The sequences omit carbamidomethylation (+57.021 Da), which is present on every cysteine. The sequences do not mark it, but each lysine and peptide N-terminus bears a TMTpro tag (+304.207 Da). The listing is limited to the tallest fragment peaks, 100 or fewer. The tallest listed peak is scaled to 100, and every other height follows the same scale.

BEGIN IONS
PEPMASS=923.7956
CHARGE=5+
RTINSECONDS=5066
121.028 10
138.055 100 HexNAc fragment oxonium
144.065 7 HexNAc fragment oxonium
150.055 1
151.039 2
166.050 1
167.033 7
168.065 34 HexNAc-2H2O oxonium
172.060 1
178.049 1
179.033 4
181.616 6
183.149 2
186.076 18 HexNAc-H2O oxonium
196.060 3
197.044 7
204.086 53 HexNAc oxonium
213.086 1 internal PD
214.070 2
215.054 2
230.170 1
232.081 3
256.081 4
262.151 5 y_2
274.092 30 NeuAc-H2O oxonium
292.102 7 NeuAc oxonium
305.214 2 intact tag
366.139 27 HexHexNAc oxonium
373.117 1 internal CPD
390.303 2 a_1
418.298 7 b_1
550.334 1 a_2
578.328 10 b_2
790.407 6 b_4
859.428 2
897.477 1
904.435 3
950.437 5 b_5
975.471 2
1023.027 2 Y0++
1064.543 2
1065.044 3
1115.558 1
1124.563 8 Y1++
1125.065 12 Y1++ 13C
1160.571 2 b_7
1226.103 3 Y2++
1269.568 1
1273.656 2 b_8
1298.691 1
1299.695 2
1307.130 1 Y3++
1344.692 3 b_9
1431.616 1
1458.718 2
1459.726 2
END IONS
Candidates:
- LCPDCPLLAPLN[+2569.9046]DSR | 90%
Modified residues: an N-glycan of composition HexNAc5Hex6NeuAc2 on N12; Chemical formula: C179[13C]7H305N29[15N]2O98S2; Calculated mass: 4613.9453 Da; Matched intensity: 81%; Bond coverage: 8 of 14; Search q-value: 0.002; Protein match: Alpha-2-HS-glycoprotein (AHSG, P12763); Residues whose order the peaks leave open: P3-D4, P6-L7, P10-D13, S14-R15

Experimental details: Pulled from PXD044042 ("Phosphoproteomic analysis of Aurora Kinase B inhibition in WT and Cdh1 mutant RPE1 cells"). Organism: Homo sapiens. Sample conditions: strain: RPE1; material: cells; tmt mix: wild type and Cdh1 mutant, barasertib and untreated. Digest: trypsin. Tandem mass spectra were obtained on Orbitrap Eclipse by means of HCD fragmentation.